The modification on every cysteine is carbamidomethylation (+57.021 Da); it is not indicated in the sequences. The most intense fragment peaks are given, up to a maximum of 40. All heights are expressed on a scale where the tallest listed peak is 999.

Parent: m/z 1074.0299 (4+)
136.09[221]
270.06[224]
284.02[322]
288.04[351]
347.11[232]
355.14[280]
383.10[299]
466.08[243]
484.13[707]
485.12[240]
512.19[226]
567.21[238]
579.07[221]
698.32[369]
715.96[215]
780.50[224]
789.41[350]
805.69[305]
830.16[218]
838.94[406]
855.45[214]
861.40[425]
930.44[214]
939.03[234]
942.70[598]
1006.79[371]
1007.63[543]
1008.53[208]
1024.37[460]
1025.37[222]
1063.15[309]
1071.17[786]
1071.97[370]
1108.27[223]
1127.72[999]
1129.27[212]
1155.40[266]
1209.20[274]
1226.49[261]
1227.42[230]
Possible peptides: {"ESALTTIEHSGPAPDAVEAYIQESSVASILAMYYTLHTAR": "99%"}
Modifications: none
Precursor error: -1.0 ppm
Backbone bonds with an ion: 14 of 39
From protein: Negative elongation factor B (NELF-B, Q9Y113)
Residues: 407-446
Protein's organism: Drosophila melanogaster
Ions assigned: Imm-Y (136.09) | b3-H2O (270.06) | b3 (288.04) | y3 (347.11) | b4-H2O (383.10) | y4-H2O (466.08) | y4 (484.13) | y4+i (485.12) | y6 (698.32) | b16²⁺ (789.41) | b17²⁺ (838.94) | y15²⁺ (855.45) | y7 (861.40) | b19²⁺ (939.03) | y8 (1024.37) | y8+i (1025.37) | y19²⁺ (1071.17) | y20²⁺ (1127.72) | y9 (1155.40) | y21²⁺ (1209.20) | y10 (1226.49) | y10+i (1227.42)

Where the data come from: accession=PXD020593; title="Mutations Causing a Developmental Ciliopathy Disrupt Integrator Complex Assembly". Species in the dataset: Drosophila melanogaster and Homo sapiens. The sample: strain: S2. Proteolytic enzyme: trypsin. Tandem mass spectra were obtained on Orbitrap Fusion. The fragment scans are low resolution (about ±0.5 m/z).